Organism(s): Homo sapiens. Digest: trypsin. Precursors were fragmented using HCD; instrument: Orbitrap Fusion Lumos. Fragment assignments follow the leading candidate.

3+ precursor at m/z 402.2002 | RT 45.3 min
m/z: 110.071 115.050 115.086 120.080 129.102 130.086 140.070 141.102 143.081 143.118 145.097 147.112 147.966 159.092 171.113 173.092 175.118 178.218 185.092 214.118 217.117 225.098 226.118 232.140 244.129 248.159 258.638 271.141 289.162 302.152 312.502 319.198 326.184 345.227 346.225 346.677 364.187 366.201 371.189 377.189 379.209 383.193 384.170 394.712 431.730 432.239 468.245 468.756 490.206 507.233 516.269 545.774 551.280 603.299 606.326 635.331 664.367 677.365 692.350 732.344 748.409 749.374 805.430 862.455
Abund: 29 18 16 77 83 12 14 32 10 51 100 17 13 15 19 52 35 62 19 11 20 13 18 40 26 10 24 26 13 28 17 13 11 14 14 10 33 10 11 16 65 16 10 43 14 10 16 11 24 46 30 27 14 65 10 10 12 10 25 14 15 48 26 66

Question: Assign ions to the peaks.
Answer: y(1) = 175.118 | y(2) = 232.140 | y(3) = 379.209 | y(4) = 516.269 | y(4)^2 = 258.638 | y(5) = 603.299 | y(5)^2 = 302.152 | b(8)-NH3^2 = 507.233 | a(2) = 185.092 | Imm-H = 110.071 | Imm-F = 120.080

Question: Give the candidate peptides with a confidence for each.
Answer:
  (pyro)-QTFK(gg)SHFGR, almost certain, 99%

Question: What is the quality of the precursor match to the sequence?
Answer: theoretical_mz=402.2001; error=+0.2 ppm.

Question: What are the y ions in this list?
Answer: y1, y2, y3, y4 and y5.

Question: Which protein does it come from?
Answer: Annexin A6 (ANXA6, P08133), residues 403 to 411.

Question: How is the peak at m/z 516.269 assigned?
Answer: The ion y(4) accounts for m/z 516.269: the last 4 residues (HFGR), charge 1+.